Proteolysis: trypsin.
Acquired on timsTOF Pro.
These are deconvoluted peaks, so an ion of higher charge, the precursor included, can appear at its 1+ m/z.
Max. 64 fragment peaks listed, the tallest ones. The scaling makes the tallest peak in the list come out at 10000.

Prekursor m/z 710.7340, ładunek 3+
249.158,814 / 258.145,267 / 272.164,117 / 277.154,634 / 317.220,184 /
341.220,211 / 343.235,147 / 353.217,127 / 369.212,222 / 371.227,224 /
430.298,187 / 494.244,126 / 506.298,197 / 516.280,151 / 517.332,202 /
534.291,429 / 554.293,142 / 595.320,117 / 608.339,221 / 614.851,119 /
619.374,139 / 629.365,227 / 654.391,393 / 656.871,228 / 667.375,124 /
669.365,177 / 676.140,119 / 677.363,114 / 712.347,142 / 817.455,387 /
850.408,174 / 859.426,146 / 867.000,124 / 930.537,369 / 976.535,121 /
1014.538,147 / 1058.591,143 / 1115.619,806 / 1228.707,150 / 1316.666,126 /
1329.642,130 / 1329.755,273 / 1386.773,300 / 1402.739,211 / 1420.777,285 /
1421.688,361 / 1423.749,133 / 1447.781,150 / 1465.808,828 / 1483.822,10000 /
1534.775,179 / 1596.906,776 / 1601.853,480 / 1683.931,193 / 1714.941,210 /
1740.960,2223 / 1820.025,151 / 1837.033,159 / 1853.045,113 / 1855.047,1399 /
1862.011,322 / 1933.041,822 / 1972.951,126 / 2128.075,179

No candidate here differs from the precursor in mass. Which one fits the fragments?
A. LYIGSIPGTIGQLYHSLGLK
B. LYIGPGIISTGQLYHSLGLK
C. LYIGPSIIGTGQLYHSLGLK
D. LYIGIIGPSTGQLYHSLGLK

Option A. The number of matched b and y ions is 18 for A, 11 for B, 12 for C and 11 for D.

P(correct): 0.99
Assignments: y3 = 317.220, y4 = 430.298, y5 = 517.332, y6 = 654.391, y7 = 817.455, y8 = 930.537, y9 = 1058.591, y10 = 1115.619, y11 = 1228.707, y11^2 = 614.851, y12 = 1329.755, y13 = 1386.773, y14 = 1483.822, y15 = 1596.906, y16 = 1683.931, y17 = 1740.960, b2 = 277.154, b5 = 534.291, y12-NH3^2 = 656.871, y14-H2O = 1465.808, b5-H2O = 516.280, b6-H2O = 629.365, a2 = 249.158, a5 = 506.298, int. IGS = 258.145, int. IPGT = 369.212, int. IGSI = 371.227, int. PGTIGQ = 554.293